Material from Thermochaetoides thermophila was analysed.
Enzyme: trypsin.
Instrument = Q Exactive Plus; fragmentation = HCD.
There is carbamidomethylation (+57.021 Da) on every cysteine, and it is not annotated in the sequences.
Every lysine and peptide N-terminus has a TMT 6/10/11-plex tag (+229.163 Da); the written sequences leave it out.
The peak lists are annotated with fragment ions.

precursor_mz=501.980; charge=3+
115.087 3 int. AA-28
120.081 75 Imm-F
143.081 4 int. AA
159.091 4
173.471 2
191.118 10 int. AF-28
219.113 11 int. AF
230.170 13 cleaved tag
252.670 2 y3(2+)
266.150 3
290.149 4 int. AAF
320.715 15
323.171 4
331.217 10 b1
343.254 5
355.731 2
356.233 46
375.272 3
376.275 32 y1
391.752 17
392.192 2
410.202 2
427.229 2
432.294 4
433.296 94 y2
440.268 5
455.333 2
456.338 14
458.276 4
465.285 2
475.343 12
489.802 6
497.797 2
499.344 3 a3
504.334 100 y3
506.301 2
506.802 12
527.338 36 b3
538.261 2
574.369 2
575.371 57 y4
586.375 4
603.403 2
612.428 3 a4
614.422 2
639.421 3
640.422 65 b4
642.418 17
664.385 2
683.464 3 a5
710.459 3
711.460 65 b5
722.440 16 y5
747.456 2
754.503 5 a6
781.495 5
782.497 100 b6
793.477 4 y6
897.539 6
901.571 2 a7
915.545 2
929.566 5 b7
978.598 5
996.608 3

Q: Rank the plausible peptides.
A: TPVLAAFAAGK
How sure: 0.99
Further peaks fit a co-eluting peptide: IIWPTGVPPAGSQVK [z=4] - b2 456.338, y2 475.343, y3 603.403, b3 642.418, y5 747.456, b6 897.539, y7 915.545, b7 996.608